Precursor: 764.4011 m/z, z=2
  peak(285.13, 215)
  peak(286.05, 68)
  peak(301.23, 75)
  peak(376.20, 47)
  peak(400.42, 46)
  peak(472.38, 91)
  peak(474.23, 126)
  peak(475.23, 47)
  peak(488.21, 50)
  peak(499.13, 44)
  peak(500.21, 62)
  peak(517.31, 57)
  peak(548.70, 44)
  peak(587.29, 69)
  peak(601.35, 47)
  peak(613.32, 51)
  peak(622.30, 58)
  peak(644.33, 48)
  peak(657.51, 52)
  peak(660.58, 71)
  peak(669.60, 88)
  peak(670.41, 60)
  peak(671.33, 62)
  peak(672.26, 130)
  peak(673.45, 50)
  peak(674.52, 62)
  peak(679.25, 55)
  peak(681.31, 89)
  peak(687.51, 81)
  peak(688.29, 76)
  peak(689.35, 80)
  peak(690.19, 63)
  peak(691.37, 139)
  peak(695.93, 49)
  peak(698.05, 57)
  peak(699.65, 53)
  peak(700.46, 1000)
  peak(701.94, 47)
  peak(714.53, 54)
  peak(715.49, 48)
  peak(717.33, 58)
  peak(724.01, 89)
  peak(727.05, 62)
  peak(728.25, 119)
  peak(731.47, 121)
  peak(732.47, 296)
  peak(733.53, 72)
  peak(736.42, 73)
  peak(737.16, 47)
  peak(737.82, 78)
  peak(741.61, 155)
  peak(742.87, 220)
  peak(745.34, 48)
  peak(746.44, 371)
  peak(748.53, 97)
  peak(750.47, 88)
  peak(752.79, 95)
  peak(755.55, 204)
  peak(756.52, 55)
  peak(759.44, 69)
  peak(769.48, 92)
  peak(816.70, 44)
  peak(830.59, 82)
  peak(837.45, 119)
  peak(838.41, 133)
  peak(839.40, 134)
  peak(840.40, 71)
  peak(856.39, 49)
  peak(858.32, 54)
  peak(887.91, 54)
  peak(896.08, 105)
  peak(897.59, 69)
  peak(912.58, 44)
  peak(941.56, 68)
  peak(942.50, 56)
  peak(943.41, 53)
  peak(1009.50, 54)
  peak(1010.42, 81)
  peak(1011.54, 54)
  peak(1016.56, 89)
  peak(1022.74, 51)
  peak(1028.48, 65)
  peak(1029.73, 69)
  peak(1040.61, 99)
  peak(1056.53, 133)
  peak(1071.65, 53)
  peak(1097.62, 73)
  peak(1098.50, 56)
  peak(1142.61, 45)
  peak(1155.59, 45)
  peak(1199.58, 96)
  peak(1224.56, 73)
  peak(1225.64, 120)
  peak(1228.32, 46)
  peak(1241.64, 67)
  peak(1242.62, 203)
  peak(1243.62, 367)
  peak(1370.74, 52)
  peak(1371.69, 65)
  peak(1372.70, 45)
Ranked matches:
#1 (+229.16)-VGNSGDAPELSPR (90%)
Theoretical neutral mass: 1526.7892 Da; Error: -1.0 ppm; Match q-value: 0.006; Source protein: Leucine zipper protein 1 (Luzp1, Q8R4U7); Location: 972-984; Precursor neutral mass: 1526.788 Da; Stretches of unproven order: L10-R13
Assigned peaks: precursor-H2O²⁺ 755.55 | b9 1056.53 | y12 1199.58 | y7 769.48 | y4 or a3 472.38 | y6-NH3 681.31 | b7 830.59 | y10-H2O 1010.42 | a1 301.23 | b6 759.44 | b4 587.29 | y9 941.56 | b3 500.21 | b5 644.33 | y5 601.35 | y11 1142.61

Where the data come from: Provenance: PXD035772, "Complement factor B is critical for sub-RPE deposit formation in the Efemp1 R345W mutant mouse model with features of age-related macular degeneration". Source species: Mus musculus. The proteins were cleaved with trypsin. Which instrument and fragmentation? Orbitrap Fusion Lumos and CID. MS2 resolution: low (0.5 m/z tolerance).